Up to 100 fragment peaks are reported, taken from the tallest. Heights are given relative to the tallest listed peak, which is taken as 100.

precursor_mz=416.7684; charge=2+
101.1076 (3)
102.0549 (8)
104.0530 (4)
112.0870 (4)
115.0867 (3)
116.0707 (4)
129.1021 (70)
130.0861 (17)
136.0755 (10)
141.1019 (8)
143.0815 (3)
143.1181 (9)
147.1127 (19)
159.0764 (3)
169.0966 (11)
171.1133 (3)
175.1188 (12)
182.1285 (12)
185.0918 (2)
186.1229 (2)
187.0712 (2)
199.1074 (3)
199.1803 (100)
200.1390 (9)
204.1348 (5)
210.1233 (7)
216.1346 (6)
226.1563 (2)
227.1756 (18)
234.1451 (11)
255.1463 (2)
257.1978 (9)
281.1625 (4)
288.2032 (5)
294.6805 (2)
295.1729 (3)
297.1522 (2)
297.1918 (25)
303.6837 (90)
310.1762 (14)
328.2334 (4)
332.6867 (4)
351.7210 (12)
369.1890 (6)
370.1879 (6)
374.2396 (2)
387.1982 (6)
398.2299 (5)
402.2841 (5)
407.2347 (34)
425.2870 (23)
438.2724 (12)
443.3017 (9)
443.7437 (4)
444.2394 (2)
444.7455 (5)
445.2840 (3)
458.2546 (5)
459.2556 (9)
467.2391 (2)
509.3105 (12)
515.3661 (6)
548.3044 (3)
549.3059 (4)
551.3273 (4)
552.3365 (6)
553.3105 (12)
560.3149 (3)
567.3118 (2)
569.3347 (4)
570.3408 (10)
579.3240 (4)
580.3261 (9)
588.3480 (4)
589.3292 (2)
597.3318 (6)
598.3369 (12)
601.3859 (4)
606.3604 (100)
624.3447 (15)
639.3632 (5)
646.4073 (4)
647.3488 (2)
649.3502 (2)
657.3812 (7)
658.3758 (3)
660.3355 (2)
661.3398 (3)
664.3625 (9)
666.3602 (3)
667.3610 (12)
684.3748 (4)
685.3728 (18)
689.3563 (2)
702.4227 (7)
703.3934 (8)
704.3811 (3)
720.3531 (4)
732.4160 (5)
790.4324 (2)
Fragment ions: y2 +KY 310.1762, y3 +K 438.2724, y4 +A 509.3105, y5 +P 606.3604, y5++ 303.6837, b2 +LI 227.1756, y5-NH3 589.3292, y5-NH3++ 295.1729, y6-NH3 702.4227, a2 199.1803, int PAK 297.1918, int AKK 328.2334, int PAKK 425.2870, K immonium 101.1076, Y immonium 136.0755
Proposed peptide: LIPAKKY
Match confidence: strong
Modifications: none
Monoisotopic mass: 831.5218 Da
Intensity explained: 42%
Cleavages seen: 4 of 6
Protein: Lipolytic protein G-D-S-L family (Amuc_0455, B2UNI1)
Protein positions: 319-325
Residues the ladder does not order: K6-Y7

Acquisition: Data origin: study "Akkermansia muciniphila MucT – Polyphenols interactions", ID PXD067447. Sample origin: Akkermansia muciniphila ATCC BAA-835. Sample conditions: strain: MucT (ATCC BAA-835); material: cells; medium: basal medium; treatment: vehicle control; time: 21 h. Proteolysis: trypsin. Data were collected with HCD fragmentation on Orbitrap Exploris 480.